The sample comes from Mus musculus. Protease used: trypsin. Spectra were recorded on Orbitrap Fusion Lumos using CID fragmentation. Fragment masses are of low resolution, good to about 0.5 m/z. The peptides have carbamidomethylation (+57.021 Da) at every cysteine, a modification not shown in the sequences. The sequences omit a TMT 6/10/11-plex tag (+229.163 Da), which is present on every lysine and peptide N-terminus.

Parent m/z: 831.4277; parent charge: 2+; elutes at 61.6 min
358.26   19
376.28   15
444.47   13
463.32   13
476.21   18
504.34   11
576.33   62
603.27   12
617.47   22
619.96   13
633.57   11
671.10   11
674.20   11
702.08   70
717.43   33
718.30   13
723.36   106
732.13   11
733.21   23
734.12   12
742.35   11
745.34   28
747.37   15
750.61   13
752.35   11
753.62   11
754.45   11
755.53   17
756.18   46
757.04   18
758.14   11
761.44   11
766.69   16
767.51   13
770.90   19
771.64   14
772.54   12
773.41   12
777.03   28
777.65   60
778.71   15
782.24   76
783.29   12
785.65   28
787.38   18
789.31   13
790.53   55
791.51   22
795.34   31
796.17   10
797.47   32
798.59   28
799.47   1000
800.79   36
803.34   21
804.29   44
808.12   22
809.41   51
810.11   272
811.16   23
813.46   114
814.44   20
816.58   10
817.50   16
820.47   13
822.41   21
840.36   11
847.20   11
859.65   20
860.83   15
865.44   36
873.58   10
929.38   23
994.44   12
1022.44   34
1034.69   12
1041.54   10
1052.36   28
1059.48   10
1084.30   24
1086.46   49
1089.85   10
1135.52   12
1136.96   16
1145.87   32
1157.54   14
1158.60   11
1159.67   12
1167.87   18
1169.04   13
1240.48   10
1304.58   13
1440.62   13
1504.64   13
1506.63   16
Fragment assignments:
| m/z | ion |
|---|---|
| 576.33 | y_3 |
| 797.47 | b_4 |
| 822.41 | precursor-18^2 |
| 865.44 | y_6 |
| 1086.46 | b_7 |
Assignment: QM(+15.99)YESSDLSK
Probability: 0.90
Close rivals: n/a
Mods: oxidation on M2
Calculated mass: 1660.8384 Da
Bonds covered: 2 of 9
Organism: Mus musculus
Precursor neutral mass: 1660.841 Da
Residues whose order the peaks leave open: Q1-E4, S5-D7, L8-K10